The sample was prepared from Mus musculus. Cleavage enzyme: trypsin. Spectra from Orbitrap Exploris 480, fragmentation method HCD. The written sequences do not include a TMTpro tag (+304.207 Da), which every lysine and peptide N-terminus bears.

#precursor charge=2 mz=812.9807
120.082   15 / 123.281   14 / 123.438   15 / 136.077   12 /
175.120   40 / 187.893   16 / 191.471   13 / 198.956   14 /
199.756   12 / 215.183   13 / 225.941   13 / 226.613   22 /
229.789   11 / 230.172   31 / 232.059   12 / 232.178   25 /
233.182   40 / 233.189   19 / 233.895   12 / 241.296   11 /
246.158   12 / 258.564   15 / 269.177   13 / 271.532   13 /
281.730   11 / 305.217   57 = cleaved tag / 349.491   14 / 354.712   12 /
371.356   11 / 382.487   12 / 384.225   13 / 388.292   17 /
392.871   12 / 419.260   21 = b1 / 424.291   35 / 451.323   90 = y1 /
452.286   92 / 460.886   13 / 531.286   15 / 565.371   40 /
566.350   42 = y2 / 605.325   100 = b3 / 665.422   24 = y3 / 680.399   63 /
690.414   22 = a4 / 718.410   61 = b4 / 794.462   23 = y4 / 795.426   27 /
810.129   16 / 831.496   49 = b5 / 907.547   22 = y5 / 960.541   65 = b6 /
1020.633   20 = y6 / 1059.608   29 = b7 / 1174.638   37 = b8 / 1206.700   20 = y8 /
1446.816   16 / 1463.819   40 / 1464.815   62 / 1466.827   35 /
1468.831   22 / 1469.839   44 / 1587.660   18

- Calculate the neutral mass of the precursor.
  1623.947 Da, i.e. (m/z − 1.00728) × 2.

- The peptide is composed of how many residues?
  9 amino acid residues.

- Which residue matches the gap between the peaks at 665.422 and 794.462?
  Gap 129.040: glutamate (E), residue mass 129.043.

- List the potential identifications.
    NGEILEVDK, high

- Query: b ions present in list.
  b1, b3, b4, b5, b6, b7 and b8.

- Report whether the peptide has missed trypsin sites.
  No, none.

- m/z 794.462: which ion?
  The ion observed at m/z 794.462 is y4. It represents the last 4 residues (EVDK), charge 1+.

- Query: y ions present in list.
  y1, y2, y3, y4, y5, y6 and y8.